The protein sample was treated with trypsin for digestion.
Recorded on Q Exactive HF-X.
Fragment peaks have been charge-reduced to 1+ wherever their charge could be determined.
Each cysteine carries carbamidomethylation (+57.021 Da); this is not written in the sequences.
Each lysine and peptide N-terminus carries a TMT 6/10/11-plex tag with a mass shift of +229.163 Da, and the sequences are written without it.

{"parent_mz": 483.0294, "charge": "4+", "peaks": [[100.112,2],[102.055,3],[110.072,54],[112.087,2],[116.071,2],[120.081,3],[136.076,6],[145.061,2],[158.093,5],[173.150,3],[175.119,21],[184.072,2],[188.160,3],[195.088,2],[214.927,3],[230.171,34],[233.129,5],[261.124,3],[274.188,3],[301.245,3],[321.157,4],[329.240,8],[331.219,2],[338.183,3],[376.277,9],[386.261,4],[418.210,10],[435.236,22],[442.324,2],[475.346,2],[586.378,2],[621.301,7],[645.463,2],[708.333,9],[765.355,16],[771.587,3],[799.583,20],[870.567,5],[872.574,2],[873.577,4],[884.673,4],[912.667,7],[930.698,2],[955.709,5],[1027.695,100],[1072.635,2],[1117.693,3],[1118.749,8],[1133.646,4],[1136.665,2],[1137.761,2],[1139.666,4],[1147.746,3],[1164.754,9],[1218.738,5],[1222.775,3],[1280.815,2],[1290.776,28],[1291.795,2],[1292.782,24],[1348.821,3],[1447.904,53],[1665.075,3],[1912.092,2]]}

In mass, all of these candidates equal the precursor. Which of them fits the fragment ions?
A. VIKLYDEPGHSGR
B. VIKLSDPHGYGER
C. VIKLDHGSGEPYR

Answer: C

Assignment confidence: 0.99
Annotation: 102.055 = imm(E) | 110.072 = imm(H) | 112.087 = imm(R-NH3) | 136.076 = imm(Y) | 145.061 = internal GS | 158.093 = y1-NH3 | 175.119 = y1 | 195.088 = internal HG | 230.171 = whole tag | 233.129 = internal PY-CO | 261.124 = internal PY | 301.245 = a1 | 321.157 = y2-NH3 | 329.240 = b1 | 338.183 = y2 | 418.210 = y3-NH3 | 435.236 = y3 | 442.324 = b2 | 586.378 = internal KLD | 621.301 = y5 | 708.333 = y6 | 765.355 = y7 | 771.587 = a3 | 799.583 = b3 | 884.673 = a4 | 912.667 = b4 | 1027.695 = b5 | 1164.754 = b6